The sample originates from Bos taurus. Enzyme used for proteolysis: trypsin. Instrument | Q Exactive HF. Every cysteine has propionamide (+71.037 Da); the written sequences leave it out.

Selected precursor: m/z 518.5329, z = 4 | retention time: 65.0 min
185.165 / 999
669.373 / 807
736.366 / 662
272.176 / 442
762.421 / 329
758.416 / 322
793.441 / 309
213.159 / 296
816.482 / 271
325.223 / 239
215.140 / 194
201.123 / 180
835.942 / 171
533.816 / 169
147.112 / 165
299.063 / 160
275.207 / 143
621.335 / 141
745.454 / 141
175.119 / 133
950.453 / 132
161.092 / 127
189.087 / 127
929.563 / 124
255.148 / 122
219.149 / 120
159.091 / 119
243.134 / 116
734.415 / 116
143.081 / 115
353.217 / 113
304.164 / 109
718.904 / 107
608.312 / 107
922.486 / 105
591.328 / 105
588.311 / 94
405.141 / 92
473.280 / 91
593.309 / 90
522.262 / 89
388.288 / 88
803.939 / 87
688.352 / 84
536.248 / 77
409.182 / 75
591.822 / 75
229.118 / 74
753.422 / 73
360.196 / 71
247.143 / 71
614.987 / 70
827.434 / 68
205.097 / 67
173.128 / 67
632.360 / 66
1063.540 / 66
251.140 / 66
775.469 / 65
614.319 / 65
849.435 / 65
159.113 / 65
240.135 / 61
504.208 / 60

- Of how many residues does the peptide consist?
  It has 19 residues.

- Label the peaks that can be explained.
  147.112 y1, 275.207 y2, 388.288 y3, 632.360 y5, 816.482 y7, 929.563 y8, 533.816 y9++, 591.328 y10++, 669.373 y12++, 718.904 y13++, 762.421 y14++, 835.942 y15++, 213.159 b2, 753.422 y14-H2O++, 803.939 y15-CH4SO++, 827.434 y15-NH3++, 185.165 a2, 161.092 int(ST-CO), 173.128 int(IS-CO), 189.087 int(ST), 201.123 int(IS), 215.140 int(EI-CO), 229.118 int(LD), 243.134 int(EI), 409.182 int(GVDH)

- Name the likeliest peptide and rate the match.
  VISTM[Oxidation]SVGVDHLALDEIKK
Certainty: confident, 99%
Not ruled out: nothing close

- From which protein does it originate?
  Glyoxylate reductase/hydroxypyruvate reductase (GRHPR, F1MB84), residues 77 to 95.